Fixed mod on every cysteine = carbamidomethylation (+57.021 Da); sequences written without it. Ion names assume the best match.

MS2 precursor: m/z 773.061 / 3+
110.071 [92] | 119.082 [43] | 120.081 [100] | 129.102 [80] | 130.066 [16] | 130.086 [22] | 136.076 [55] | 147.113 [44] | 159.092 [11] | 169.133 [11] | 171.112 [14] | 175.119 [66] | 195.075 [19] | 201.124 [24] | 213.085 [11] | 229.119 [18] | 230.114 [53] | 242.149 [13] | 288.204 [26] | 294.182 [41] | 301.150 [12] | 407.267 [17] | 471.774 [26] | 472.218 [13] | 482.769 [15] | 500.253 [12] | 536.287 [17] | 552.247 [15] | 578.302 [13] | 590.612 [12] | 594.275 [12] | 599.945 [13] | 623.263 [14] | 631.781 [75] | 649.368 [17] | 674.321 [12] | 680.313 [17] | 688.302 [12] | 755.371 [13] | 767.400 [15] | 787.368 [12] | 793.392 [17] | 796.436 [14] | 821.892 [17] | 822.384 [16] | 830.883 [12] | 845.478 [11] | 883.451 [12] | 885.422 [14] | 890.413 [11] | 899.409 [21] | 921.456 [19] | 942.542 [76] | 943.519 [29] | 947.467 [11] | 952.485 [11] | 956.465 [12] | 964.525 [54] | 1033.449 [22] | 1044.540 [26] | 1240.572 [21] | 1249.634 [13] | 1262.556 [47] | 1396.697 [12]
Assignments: 147.11 = y1; 294.18 = y2; 407.27 = y3; 845.48 = y7; 942.54 = y8; 471.77 = y8^2+; 1249.63 = y11; 1396.70 = y12; 883.45 = y16^2+; 1044.54 = y19^2+; 230.11 = b2; 301.15 = b3; 552.25 = b5; 680.31 = b7; 793.39 = b8; 921.46 = b9; 1262.56 = b12; 631.78 = b12^2+; 787.37 = b15^2+; 830.88 = b16^2+; 899.41 = b17^2+; 129.10 = y1-18; 130.09 = y1-17; 213.09 = b2-17; 623.26 = b12-17^2+; 821.89 = b16-18^2+; 822.38 = b16-17^2+; 890.41 = b17-18^2+; 767.40 = parent-17^3+; 242.15 = LQ internal; 649.37 = PTSHLL internal; 110.07 = immonium H; 120.08 = immonium F
Match: TQANHGALQFGDIPTSHLLFK and a sodium ion in place of a proton (+21.982 Da), position not fixed by the fragments 0.90
Protein's organism: Homo sapiens | Measured neutral mass: 2316.161 Da

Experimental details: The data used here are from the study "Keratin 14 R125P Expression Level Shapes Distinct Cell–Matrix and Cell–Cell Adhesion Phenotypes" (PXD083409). The origin of the sample is Homo sapiens. Digestion: trypsin. The data come from Q Exactive HF.